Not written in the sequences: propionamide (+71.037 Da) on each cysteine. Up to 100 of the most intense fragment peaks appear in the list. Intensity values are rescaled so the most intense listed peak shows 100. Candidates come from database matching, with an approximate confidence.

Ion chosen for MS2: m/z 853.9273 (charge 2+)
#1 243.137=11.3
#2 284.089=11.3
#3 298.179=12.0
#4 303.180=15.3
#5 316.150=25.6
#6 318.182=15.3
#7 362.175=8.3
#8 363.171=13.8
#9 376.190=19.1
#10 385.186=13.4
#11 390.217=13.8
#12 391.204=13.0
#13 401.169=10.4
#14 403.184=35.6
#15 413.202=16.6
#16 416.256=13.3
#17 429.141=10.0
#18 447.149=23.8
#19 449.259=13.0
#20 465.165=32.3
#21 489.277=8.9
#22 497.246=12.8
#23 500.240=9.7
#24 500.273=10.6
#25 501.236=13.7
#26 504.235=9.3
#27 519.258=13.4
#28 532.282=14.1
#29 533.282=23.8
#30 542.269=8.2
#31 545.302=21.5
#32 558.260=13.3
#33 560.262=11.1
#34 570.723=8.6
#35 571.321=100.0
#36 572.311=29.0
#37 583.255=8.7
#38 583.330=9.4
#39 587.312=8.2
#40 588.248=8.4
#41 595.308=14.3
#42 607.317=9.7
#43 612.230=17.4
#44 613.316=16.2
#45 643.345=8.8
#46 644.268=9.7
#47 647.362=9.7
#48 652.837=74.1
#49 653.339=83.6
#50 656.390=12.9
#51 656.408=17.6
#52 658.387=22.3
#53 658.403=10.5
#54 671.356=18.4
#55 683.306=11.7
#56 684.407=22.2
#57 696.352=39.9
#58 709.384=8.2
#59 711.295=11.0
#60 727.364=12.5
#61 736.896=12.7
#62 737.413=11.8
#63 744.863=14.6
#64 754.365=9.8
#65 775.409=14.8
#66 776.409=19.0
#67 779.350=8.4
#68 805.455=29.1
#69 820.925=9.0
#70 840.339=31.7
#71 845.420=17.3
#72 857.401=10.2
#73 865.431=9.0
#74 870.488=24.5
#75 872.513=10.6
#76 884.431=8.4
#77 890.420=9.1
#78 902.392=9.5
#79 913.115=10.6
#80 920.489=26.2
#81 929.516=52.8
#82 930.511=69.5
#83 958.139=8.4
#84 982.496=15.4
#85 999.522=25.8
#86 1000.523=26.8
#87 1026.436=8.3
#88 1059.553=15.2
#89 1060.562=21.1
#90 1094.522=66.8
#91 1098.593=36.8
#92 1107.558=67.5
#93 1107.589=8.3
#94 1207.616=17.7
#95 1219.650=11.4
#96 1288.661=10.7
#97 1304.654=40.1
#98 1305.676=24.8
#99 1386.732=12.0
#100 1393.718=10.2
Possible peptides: {"TVDSPICDFLELQR": 0.99}
Calculated monoisotopic mass: 1705.8345 Da | Precursor error: +3.2 ppm | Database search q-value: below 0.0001 | Neutral mass: 1705.840 Da | Termini: one end was not made by the enzyme | Order not shown by the fragments: T1-D3, Q13-R14
Annotated peaks: 303.180 is y2, 316.150 is b3, 403.184 is b4, 413.202 is int(DSPI), 416.256 is y3, 500.240 is b5, 545.302 is y4, 595.308 is b6-H2O, 613.316 is b6, 652.837 is y10²⁺, 653.339 is y10²⁺ isotope, 658.387 is y5, 696.352 is y11²⁺, 744.863 is y12-H2O²⁺, 805.455 is y6, 845.420 is precursor-NH3²⁺, 902.392 is b8, 920.489 is y7, 1094.522 is y8, 1207.616 is y9, 1304.654 is y10

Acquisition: The sample was taken from Homo sapiens. Sample details: material: cerebral cortex; clinical group: chronic traumatic encephalopathy; extract: sarkosyl-insoluble fraction. Proteolysis was carried out with trypsin. Run on timsTOF Pro.